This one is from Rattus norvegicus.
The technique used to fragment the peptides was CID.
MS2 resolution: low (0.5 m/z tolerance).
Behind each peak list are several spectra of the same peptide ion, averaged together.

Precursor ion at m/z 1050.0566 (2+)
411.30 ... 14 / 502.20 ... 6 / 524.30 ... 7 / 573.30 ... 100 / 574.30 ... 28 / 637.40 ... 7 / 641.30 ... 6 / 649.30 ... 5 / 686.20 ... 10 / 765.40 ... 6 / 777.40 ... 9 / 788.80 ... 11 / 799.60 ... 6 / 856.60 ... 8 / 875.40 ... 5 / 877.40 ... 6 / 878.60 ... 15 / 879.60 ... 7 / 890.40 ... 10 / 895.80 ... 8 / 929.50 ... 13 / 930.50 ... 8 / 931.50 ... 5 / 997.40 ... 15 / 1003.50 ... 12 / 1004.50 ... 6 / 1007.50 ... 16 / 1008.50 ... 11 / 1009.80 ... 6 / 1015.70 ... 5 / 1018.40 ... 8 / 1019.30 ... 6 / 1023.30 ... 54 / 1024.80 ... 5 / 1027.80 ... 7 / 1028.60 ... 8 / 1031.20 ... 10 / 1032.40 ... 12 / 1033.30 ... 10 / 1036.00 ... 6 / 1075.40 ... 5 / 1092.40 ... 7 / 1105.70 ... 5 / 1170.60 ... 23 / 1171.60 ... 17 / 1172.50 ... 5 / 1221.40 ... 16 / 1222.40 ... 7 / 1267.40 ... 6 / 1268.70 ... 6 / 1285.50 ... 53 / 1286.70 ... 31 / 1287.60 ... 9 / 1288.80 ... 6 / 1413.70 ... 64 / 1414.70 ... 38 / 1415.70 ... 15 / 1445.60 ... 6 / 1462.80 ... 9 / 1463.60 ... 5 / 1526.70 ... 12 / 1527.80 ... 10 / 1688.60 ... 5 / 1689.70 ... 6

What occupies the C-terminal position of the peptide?
That is lysine (K).

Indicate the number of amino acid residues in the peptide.
Its length is 17 residues.

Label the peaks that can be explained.
411.30 → y3
502.20 → b4
524.30 → y4
573.30 → b5
574.30 → b5 M+1
637.40 → y5
686.20 → b6
765.40 → y6
799.60 → y13 2+
856.60 → y14 2+
878.60 → y7
879.60 → y7 M+1
929.50 → b8
930.50 → b8 M+1
1007.50 → y8
1008.50 → y8 M+1
1075.40 → b9-NH3
1092.40 → b9
1170.60 → y9
1171.60 → y9 M+1
1221.40 → b10
1222.40 → b10 M+1
1268.70 → y10-NH3
1285.50 → y10
1286.70 → y10 M+1
1413.70 → y11
1414.70 → y11 M+1
1445.60 → b12-NH3
1462.80 → b12
1526.70 → y12
1527.80 → y12 M+1

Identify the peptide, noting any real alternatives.
Q(pyro)YINAIKDYELQLITYK
Confidence: 99%